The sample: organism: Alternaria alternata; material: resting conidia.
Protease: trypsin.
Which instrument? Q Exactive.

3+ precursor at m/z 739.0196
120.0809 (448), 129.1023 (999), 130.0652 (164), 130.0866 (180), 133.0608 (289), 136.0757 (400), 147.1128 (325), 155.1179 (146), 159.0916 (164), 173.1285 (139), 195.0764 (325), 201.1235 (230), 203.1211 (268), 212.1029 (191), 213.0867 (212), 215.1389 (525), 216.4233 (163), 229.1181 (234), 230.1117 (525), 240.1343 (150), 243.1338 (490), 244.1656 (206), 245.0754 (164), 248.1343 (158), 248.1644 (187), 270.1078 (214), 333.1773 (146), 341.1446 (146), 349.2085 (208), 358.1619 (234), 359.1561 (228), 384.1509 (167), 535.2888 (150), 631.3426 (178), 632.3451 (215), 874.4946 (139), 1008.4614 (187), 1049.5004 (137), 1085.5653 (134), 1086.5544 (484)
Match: TQELIDESYKNTEEWTTK, high, 90%
Modified residues: none | Elemental formula: C96H147N23O37 | Calculated monoisotopic mass: 2214.0328 Da | Share of listed intensity explained: 42% | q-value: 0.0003
Peak assignments:
- y(1)-H2O, 129.1023
- b(2), 230.1117
- Y immonium, 136.0757
- y(1), 147.1128
- int. IDE, 358.1619
- b(3), 359.1561
- b(2)-NH3, 213.0867
- y(3), 349.2085
- b(2)-H2O, 212.1029
- y(8), 1008.4614
- y(2), 248.1644
- y(1)-NH3, 130.0866
- W immonium, 159.0916
- y(4), 535.2888
- b(3)-H2O, 341.1446